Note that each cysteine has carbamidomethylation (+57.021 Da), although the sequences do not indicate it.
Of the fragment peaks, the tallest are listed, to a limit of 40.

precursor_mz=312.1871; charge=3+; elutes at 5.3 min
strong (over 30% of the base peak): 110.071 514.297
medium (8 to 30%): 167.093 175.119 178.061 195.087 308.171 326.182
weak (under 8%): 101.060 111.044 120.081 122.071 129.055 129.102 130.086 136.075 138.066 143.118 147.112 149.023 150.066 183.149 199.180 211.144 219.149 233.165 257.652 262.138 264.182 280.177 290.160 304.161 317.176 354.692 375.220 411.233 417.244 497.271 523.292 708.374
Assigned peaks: [(175.119, "y1"), (304.161, "y2"), (417.244, "y3"), (514.297, "y4"), (257.652, "y4^2"), (326.182, "y5^2"), (708.374, "y6"), (354.692, "y6^2"), (411.233, "y7^2"), (497.271, "y4-NH3"), (317.176, "y5-H2O^2"), (199.180, "a2"), (167.093, "internal-GH-CO"), (183.149, "internal-PI-CO"), (195.087, "internal-GH"), (211.144, "internal-PI"), (308.171, "internal-LGH"), (110.071, "imm. H")]
First choice: ILGHPIER
Confidence: near certain
Formula: C42H71N13O11
Precursor error: -0.1 ppm
Intensity explained: 78%
Backbone bonds with an ion: 7 of 7
Observed mass: 933.539 Da
Order not fixed by the main ion series: none

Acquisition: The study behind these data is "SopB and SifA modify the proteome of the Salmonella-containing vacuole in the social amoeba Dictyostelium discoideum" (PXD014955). Species listed for the study: Dictyostelium discoideum and Salmonella enterica subsp. enterica serovar Typhimurium str. 14028S. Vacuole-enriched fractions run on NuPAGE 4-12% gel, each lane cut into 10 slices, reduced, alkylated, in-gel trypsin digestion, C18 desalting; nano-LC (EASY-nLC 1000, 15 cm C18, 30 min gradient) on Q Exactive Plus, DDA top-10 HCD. Experimental condition: fraction: gel slice 6. The proteins underwent trypsin digestion. Fragment ions were generated by HCD.